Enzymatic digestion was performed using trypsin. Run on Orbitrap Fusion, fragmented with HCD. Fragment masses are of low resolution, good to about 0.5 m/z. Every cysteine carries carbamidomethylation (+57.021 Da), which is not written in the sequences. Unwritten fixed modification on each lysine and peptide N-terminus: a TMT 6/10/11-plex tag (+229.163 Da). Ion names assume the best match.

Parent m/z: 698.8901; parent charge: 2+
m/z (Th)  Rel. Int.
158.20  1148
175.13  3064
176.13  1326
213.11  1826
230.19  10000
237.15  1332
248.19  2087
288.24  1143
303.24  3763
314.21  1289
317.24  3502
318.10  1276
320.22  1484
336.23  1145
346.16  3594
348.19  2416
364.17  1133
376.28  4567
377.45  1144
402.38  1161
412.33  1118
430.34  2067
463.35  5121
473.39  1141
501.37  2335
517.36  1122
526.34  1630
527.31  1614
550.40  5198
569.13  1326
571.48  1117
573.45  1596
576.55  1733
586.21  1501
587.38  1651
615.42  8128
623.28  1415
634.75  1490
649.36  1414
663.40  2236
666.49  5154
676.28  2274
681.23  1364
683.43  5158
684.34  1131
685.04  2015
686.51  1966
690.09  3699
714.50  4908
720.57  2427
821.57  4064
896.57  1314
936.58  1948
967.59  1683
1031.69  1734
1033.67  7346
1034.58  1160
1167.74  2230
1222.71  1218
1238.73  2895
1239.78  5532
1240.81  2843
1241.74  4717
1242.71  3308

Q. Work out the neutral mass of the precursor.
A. 1395.766 Da, where the mass equals 2 times (m/z − 1.00728).

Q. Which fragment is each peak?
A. 175.13 y1; 303.24 y2; 586.21 y5; 683.43 y6; 896.57 y8; 967.59 y9; 317.24 b1; 430.34 b2; 501.37 b3; 615.42 b4; 714.50 b5; 1222.71 b10; 158.20 y1-NH3; 412.33 b2-H2O; 402.38 a2; 473.39 a3; 587.38 a4; 686.51 a5; 690.09 prec-H2O++; 684.34 y6 iso1

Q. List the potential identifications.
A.
1. SLANVPPGEQR (prob. 0.99)

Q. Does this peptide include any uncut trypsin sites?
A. No, none.

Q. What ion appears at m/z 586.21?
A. The peak at m/z 586.21 is assigned to y5, which represents the last 5 residues (PGEQR), charge 1+.

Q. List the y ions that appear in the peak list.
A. y1, y2, y5, y6, y8 and y9.

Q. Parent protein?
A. Splicing factor 3B subunit 3 (SF3B3, Q15393), residues 591 to 601.